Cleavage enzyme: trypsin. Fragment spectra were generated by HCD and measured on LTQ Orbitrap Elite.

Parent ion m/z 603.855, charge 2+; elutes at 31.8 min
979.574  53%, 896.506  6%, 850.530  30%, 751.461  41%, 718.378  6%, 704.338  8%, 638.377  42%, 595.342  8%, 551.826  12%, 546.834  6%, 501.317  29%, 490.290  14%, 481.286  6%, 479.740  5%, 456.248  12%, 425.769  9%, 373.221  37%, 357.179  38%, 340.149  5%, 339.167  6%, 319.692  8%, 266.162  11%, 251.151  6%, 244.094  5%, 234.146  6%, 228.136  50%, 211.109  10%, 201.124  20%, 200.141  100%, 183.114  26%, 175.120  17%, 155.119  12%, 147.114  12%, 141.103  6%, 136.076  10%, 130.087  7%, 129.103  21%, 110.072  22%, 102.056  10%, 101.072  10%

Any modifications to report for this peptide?
None to report.

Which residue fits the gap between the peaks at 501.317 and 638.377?
The spacing comes out at 137.060. That corresponds to histidine (H), residue mass 137.059.

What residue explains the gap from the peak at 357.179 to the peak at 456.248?
Difference 99.069, in line with valine (V) (residue mass 99.068).

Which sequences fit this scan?
NIEVLHKPTR
Confidence: 99%

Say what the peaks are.
* 175.120 = y1
* 373.221 = y3
* 501.317 = y4
* 638.377 = y5
* 319.692 = y5^2+
* 751.461 = y6
* 850.530 = y7
* 425.769 = y7^2+
* 979.574 = y8
* 490.290 = y8^2+
* 546.834 = y9^2+
* 228.136 = b2
* 357.179 = b3
* 456.248 = b4
* 481.286 = y8-18^2+
* 211.109 = b2-17
* 339.167 = b3-18
* 340.149 = b3-17
* 200.141 = a2
* 595.342 = precursor-17^2+
* 251.151 = int. LH
* 266.162 = int. HK
* 102.056 = E immonium
* 110.072 = H immonium

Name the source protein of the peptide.
Mitochondrial 54S ribosomal protein IMG1 (CAALFM_C501050CA, A0A1D8PN49), residues 131 to 140.

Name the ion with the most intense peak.
The peak at m/z 200.141 is a2: the first 2 residues (NI), charge 1+, minus CO.

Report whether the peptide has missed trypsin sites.
No site was missed.